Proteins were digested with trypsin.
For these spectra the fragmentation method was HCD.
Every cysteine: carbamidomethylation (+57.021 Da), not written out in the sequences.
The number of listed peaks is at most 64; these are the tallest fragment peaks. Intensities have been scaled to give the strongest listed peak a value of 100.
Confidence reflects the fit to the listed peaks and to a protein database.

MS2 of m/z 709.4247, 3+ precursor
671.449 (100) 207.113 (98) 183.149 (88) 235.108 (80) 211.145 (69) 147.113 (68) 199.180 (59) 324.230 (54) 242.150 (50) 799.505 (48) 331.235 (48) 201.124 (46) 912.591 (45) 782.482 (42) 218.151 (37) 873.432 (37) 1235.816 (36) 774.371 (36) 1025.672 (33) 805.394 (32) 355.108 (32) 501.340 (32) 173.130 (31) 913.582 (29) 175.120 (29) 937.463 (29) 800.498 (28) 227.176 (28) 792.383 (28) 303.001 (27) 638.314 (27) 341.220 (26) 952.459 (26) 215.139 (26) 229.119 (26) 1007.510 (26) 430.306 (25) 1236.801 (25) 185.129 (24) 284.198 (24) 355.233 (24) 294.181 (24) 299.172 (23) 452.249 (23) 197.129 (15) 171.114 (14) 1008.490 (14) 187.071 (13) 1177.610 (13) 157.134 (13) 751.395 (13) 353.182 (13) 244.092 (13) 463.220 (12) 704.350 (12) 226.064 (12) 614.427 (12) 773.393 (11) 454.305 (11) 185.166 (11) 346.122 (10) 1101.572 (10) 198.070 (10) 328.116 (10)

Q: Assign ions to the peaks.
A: {"y1": 147.11, "y2": 218.15, "y3": 331.24, "y4": 430.31, "y5": 501.34, "y6": 614.43, "y7": 671.45, "y8": 799.51, "y9": 912.59, "y10": 1025.67, "y12": 1235.82, "b2": 235.11, "b4": 463.22, "b7": 792.38, "b10": 1101.57, "y2-NH3": 201.12, "y8-NH3": 782.48, "b7-H2O": 774.37, "b8-H2O": 873.43, "a2": 207.11, "internal LA-CO": 157.13, "internal GL": 171.11, "internal PI-CO": 183.15, "internal LA": 185.13, "internal VP": 197.13, "internal IL-CO": 199.18, "internal PI": 211.15, "internal IL": 227.18, "internal LD": 229.12, "internal LQ": 242.15, "internal LAV": 284.20, "internal LQG": 299.17, "internal PIL": 324.23, "internal DQ(+0.98)T-H2O": 328.12, "internal GLAV": 341.22, "internal DQ(+0.98)T": 346.12, "internal LLQ": 355.23}

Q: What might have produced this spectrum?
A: AYLDQ(+0.98)TVVPILLQGLAVLAK 95%

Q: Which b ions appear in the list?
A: b2, b4, b7 and b10.

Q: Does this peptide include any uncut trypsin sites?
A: None present.